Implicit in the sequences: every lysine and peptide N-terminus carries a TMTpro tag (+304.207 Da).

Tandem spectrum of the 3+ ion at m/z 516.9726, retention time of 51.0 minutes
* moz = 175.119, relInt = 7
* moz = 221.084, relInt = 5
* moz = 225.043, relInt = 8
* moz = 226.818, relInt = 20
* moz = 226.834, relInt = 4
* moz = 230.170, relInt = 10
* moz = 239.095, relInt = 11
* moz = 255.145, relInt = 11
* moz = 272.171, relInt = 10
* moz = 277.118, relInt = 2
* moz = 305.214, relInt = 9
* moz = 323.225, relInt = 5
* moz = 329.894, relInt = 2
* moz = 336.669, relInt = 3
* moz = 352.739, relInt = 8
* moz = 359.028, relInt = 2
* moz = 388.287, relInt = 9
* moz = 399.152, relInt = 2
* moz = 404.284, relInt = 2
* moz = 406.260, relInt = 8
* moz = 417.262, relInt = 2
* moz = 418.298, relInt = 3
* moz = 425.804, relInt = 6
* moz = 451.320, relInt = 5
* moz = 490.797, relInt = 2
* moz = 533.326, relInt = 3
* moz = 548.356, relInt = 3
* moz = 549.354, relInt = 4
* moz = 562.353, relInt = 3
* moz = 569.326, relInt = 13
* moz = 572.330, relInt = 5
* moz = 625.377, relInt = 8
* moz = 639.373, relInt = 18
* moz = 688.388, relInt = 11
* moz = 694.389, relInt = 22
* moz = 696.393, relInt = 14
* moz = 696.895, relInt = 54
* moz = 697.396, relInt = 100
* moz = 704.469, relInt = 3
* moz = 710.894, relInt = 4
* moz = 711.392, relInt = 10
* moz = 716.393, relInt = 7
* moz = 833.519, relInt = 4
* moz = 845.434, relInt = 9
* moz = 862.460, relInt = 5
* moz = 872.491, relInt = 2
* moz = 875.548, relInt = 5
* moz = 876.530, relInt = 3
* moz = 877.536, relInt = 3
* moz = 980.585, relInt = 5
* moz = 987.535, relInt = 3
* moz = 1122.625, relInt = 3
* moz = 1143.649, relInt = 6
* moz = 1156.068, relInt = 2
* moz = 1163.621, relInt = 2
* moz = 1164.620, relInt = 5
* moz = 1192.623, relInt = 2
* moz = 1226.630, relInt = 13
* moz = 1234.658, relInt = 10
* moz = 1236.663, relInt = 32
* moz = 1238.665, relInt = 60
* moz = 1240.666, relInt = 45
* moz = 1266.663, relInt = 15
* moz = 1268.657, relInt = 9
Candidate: TYFEKPR (99%)
Modified residues: only the fixed ones; Chemical formula: C60[13C]14H115N13[15N]4O18; Precursor error: +0.2 ppm; Explained intensity: 19%; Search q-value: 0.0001; Residues whose order the peaks leave open: none
Explained peaks:
mz,ion
175.119,y1
272.171,y2
704.469,y3
352.739,y3(2+)
833.519,y4
417.262,y4(2+)
980.585,y5
490.797,y5(2+)
1143.649,y6
572.330,y6(2+)
406.260,b1
569.326,b2
716.393,b3
845.434,b4
639.373,b5(2+)
255.145,y2-NH3
305.214,cleaved tag

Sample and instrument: For digestion, trypsin was used. The measurements were made on Orbitrap Fusion Lumos.